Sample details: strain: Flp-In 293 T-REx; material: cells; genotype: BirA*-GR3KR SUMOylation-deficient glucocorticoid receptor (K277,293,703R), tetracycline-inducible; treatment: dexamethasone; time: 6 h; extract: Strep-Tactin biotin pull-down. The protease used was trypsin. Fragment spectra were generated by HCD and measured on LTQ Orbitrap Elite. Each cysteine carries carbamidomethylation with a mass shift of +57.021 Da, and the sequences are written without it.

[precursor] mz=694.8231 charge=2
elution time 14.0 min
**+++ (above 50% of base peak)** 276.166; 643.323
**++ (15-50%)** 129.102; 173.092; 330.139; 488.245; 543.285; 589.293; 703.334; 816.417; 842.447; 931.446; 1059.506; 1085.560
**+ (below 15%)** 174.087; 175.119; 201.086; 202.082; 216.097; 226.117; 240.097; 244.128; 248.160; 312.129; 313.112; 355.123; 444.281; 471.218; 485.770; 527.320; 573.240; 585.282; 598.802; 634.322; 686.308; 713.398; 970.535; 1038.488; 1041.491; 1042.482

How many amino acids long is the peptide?
12 amino acid residues.

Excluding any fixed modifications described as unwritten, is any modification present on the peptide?
No, none to report.

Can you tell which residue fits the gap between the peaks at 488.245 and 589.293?
The observed gap, 101.048, agrees with the residue mass of threonine (T), 101.048.

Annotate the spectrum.
y1: 175.119
y2: 276.166
y4: 488.245
y5: 589.293
y6: 703.334
y7: 816.417
y8: 931.446
y9: 1059.506
b2: 202.082
b3: 330.139
b6: 686.308
y4-NH3: 471.218
y9-H2O: 1041.491
y9-NH3: 1042.482
y10-H2O^2+: 585.282
b3-H2O: 312.129
b3-NH3: 313.112
a2: 174.087
internal SQ: 216.097

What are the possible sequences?
NSQQDLNTPDTR
Match probability: 0.99
Other contenders: n/a

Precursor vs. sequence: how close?
The expected m/z is 694.8237, making the error -0.8 ppm.

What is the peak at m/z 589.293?
m/z 589.293, ion y5, the last 5 residues (TPDTR), charge 1+.

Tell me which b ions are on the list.
b2, b3 and b6.

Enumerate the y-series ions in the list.
y1, y2, y4, y5, y6, y7, y8 and y9.